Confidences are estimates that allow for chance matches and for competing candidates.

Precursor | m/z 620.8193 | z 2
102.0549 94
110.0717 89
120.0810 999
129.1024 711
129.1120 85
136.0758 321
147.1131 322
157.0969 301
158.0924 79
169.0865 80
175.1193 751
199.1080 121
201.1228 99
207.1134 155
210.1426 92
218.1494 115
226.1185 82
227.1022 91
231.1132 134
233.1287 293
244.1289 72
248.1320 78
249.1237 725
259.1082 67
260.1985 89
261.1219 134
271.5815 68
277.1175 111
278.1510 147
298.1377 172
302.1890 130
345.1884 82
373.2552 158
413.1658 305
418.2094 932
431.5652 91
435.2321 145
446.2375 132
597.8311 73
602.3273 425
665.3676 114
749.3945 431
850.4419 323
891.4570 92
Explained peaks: 175.1193 -> y1 +R, 373.2552 -> y3 +VV, 602.3273 -> y6 +GGD, 749.3945 -> y7 +F, 850.4419 -> y8 +T, 157.0969 -> b2 +GV, 244.1289 -> b3 +S, 158.0924 -> y1-NH3, 226.1185 -> b3-H2O, 129.1024 -> a2, 231.1132 -> int FT-H2O, 249.1237 -> int FT, 120.0810 -> immonium F, 129.1120 -> immonium R
Proposed sequence: GVSFTFGGDVVR
Estimated confidence: 99%
Formula: C56H85N15O17 | Share of listed intensity explained: 52% | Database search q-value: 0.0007 | Species: Phaeodactylum tricornutum | Measured neutral mass: 1239.624 Da | Stretches of unproven order: G1-V2, G7-D9

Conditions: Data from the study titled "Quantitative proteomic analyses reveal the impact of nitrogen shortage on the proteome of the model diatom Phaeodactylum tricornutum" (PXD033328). The sample under study is from Phaeodactylum tricornutum. Sample details: strain: Pt1 CCMP2561; material: cells; time: 7 days. The peptides result from digestion with trypsin. Spectra were recorded on Q Exactive HF using HCD fragmentation.